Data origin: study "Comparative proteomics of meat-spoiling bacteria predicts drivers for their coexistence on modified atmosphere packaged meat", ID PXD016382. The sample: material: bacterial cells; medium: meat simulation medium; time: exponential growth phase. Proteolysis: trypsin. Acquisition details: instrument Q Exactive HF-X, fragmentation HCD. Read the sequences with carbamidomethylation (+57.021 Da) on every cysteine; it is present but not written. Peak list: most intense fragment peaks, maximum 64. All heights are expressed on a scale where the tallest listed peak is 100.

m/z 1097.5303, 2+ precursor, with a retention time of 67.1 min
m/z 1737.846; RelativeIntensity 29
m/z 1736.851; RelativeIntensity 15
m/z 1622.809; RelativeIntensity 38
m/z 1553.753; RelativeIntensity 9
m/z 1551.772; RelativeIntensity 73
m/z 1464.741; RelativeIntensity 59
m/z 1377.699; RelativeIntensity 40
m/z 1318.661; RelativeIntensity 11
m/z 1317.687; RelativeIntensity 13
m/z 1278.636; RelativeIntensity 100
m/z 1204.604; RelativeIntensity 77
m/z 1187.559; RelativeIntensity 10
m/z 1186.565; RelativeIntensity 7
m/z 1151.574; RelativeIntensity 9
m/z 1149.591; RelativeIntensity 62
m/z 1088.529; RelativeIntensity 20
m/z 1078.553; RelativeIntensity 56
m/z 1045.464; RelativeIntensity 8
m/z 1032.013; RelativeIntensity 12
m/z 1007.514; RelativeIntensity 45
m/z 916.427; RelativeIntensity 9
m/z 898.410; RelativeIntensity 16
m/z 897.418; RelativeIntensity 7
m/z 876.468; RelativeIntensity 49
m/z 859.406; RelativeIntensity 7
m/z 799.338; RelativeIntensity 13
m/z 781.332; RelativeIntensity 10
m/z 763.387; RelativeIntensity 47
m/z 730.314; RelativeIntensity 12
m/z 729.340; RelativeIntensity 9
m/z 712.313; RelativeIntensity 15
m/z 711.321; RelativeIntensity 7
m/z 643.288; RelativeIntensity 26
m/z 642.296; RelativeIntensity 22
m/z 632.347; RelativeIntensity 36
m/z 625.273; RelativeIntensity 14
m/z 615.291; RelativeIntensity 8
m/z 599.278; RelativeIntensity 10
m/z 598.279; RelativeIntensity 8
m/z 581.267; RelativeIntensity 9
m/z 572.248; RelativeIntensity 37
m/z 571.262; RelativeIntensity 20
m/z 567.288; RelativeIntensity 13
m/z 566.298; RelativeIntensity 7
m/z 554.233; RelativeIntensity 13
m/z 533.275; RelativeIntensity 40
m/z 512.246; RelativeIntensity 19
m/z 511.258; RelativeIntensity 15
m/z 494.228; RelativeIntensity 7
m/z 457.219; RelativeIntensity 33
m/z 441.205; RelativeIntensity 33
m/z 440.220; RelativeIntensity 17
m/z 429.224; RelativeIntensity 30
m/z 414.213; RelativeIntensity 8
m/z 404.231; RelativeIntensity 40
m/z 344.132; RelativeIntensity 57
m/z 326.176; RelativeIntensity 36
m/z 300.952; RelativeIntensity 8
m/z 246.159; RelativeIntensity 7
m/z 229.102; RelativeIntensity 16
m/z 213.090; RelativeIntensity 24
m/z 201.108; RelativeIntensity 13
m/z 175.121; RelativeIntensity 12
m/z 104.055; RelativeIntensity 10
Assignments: {"y12": 1278.636, "y15": 1551.772, "y11": 1149.591, "y14": 1464.741, "b3": 344.132, "y10": 1078.553, "y8": 876.468, "y7": 763.387, "y9": 1007.514, "y5": 533.275, "y4": 404.231, "y13": 1377.699, "y16": 1622.809, "b5": 572.248, "internal-PDL": 326.176, "y6": 632.347, "internal-PDLN(deam)": 441.205, "b4": 457.219, "a4": 429.224, "y17": 1737.846, "b6": 643.288, "internal-PD": 213.090, "parent-H2O^2+": 1088.529, "internal-PDLN(deam)A": 512.246, "b2": 229.102, "b9-H2O": 898.410, "b7-H2O": 712.313, "b6-H2O": 625.273, "b8-H2O": 799.338, "a2": 201.108, "b5-H2O": 554.233, "y1": 175.121, "y20^2+": 1032.013, "b7": 730.314, "M immonium": 104.055, "internal-PDLN(deam)AS": 599.278, "b9": 916.427, "a6": 615.291, "b10": 1045.464, "y11-H2O^2+": 566.298, "y2": 246.159}
Best match: MPDLN(deam)ASSVEAAMLMVEGTAR [high, 98%]
PTMs: deamidation on N5 | Elemental formula: C90H152N24O33S3 | Calculated mass: 2193.0116 Da | Mass error: +15.7 ppm | Explained intensity: 79% | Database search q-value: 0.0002 | Protein: Large ribosomal subunit protein uL11 (rplK, A0A1D2L494) | Residues: 113-133 | Species: Brochothrix thermosphacta